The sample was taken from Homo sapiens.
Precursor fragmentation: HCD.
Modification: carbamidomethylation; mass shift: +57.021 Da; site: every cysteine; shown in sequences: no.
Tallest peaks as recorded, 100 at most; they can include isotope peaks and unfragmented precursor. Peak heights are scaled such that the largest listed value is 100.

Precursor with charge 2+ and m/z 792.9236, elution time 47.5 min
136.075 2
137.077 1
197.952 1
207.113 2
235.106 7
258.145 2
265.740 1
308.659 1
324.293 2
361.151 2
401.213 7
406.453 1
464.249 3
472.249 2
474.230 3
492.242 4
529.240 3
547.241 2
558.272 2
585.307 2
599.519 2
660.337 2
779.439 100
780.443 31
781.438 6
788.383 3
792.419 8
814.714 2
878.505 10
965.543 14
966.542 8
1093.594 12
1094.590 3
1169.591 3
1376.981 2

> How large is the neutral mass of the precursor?
Take the m/z, subtract 1.00728, multiply what remains by 2, and you get 1583.833 Da.

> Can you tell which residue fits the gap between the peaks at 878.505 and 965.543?
A gap of 87.038 fits serine (S), residue mass 87.032.

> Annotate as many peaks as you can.
y3 401.21; y4 472.25; y7 779.44; y8 878.51; y9 965.54; y10 1093.59; b2 235.11; b5 492.24; b4-H2O 361.15; b5-H2O 474.23; b8-H2O 788.38; a2 207.11; a5 464.25; int. SGL 258.15; y7 iso1 780.44; y9 iso1 966.54; y10 iso1 1094.59

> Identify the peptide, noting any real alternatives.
{"SFSGLQSVPPLAPER": "very strong, 99%"}

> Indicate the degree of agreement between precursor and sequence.
Calculated m/z 792.9227 implies an error of +1.2 ppm.

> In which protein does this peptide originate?
Oxidative stress-responsive serine-rich protein 1 (OSER1, Q9NX31), residues 216 to 230.